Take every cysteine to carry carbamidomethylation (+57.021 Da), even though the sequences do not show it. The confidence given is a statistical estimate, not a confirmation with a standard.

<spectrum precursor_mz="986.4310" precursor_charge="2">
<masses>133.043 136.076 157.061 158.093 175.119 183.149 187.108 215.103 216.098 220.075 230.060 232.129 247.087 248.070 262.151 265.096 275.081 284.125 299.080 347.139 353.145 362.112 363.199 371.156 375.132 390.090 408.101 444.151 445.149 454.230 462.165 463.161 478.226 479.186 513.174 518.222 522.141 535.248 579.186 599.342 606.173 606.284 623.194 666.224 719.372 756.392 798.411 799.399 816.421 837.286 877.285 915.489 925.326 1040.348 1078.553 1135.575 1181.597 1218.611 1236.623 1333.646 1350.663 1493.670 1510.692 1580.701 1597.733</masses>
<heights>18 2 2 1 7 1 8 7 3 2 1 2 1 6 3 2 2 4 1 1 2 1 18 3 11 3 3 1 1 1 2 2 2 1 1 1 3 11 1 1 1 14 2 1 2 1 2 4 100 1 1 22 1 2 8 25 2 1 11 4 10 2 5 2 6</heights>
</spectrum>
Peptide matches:
- DVCSCNTGYVPIAGDTSR (99%)
Error: +0.6 ppm
Cleavages seen: 16 of 17
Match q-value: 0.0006
Observed mass: 1970.847 Da
Identified fragments:
- imm. C(cam), 133.043
- imm. Y, 136.076
- y1-NH3, 158.093
- y1, 175.119
- a2, 187.108
- b2, 215.103
- internal NT, 216.098
- internal CS-CO, 220.075
- internal CS-H2O, 230.060
- internal CN-CO, 247.087
- internal CS, 248.070
- y2, 262.151
- internal CN, 275.081
- a3, 347.139
- internal SCN, 362.112
- y3, 363.199
- b3, 375.132
- internal CSC-H2O, 390.090
- internal CSC, 408.101
- b4-H2O, 444.151
- internal PIAGD, 454.230
- b4, 462.165
- internal SCNT, 463.161
- y4, 478.226
- y5-NH3, 518.222
- internal CSCN, 522.141
- y5, 535.248
- y6, 606.284
- y7, 719.372
- y8-H2O, 798.411
- y8-NH3, 799.399
- y8, 816.421
- b7, 837.286
- b8-NH3, 877.285
- y9, 915.489
- b9-NH3, 1040.348
- y10, 1078.553
- y11, 1135.575
- y12-H2O, 1218.611
- y12, 1236.623
- y13-NH3, 1333.646
- y13, 1350.663
- y14-NH3, 1493.670
- y14, 1510.692
- y15-NH3, 1580.701
- y15, 1597.733

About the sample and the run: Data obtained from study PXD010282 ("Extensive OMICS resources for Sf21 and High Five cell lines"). Species in the dataset: Spodoptera frugiperda and Trichoplusia ni. The digesting enzyme was trypsin. Multiply charged fragments may be listed at their singly charged m/z, since the data were charge-deconvoluted.